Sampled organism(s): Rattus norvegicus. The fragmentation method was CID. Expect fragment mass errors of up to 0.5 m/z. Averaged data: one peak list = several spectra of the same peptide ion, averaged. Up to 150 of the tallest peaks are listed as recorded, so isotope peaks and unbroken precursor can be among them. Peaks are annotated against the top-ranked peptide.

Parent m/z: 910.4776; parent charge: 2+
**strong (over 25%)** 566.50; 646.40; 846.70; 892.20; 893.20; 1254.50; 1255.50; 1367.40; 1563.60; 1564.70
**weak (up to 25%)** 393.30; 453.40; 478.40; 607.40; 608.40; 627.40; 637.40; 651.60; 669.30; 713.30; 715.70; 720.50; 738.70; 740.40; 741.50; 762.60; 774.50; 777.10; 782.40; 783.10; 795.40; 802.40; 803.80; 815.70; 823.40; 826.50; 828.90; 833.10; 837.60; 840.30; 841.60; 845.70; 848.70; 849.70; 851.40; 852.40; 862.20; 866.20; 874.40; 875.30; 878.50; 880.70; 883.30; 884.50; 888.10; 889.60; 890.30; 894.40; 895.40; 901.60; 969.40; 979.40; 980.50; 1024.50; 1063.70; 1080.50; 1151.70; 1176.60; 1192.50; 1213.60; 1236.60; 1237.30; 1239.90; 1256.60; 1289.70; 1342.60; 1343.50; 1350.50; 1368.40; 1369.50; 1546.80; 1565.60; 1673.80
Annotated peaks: 478.40 is y4 | 607.40 is y5 | 720.50 is y6 | 851.40 is y7 | 979.40 is y8 | 1080.50 is y9 | 1151.70 is y10 | 1254.50 is y11 | 1367.40 is y12 | 1563.60 is y14 | 782.40 is y14(2+) | 846.70 is y15(2+) | 453.40 is b5 | 566.50 is b6 | 669.30 is b7 | 740.40 is b8 | 841.60 is b9 | 969.40 is b10 | 1213.60 is b12 | 1342.60 is b13 | 1236.60 is y11-H2O | 1546.80 is y14-NH3 | 823.40 is b9-H2O | 837.60 is b16(2+) or y15-H2O(2+) | 901.60 is parent-H2O(2+) | 741.50 is b8 13C | 852.40 is y7 13C | 980.50 is y8 13C | 1255.50 is y11 13C | 1343.50 is b13 13C | 1368.40 is y12 13C | 1564.70 is y14 13C
Candidate sequences:
#1 AGKPVICATQMLESMIK	very strong
PTMs: none
Molecular formula: C78H138N20O23S3
Calculated monoisotopic mass: 1818.9406 Da
Protein: Pyruvate kinase PKM (Pkm, P11980)
Location: 320-336
Organism: Rattus norvegicus
Residues whose order the peaks leave open: A1-G2, P4-V5, S14-K17